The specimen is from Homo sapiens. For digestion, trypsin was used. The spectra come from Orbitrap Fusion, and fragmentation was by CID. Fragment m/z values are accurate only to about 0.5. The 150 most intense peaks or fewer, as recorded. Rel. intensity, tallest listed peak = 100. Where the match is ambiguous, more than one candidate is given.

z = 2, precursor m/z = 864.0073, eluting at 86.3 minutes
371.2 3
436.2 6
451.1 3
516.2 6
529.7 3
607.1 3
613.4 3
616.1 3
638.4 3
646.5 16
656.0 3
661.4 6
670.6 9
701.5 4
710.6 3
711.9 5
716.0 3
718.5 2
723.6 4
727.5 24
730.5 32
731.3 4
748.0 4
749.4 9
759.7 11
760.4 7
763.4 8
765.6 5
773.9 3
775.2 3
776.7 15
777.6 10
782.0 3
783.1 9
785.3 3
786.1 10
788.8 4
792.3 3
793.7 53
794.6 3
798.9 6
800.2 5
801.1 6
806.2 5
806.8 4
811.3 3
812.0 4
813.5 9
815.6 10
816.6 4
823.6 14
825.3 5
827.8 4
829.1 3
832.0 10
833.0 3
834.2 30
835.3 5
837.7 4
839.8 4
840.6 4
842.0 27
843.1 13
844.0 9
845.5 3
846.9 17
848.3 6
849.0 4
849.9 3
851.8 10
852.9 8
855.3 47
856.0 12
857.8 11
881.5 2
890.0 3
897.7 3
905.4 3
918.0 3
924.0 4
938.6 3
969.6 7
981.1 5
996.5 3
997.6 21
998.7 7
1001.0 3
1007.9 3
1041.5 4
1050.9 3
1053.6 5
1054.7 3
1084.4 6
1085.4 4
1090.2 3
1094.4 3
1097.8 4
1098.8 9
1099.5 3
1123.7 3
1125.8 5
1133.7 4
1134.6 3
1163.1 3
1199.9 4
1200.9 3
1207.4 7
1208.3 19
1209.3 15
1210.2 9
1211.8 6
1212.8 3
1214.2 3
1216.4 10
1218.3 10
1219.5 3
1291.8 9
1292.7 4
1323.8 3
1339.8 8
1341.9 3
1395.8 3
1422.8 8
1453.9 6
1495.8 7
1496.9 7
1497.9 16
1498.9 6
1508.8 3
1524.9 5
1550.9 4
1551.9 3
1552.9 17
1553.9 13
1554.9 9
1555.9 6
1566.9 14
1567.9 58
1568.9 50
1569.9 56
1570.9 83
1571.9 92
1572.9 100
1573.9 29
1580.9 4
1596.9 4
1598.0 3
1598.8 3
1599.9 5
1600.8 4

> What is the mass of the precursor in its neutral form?
Applying (m/z − 1.00728) × 2 yields 1726.000 Da.

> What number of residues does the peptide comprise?
9 residues in total.

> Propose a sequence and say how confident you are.
1. (tmtpro)-MK(tmtpro)ETLQNVR | 0.98

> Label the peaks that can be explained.
y4 516.2, y6 730.5, y8 1291.8, y8²⁺ 646.5, b1 436.2, b3 997.6, b4 1098.8, b5 1211.8, b6 1339.8, b6²⁺ 670.6, b7 1453.9, b7²⁺ 727.5, b8 1552.9, y3-NH3 371.2, a2 840.6, a3 969.6, precursor-H2O²⁺ 855.3, y6 isotope 731.3, b3 isotope 998.7, b5 isotope 1212.8, y8 isotope 1292.7, b8 isotope 1553.9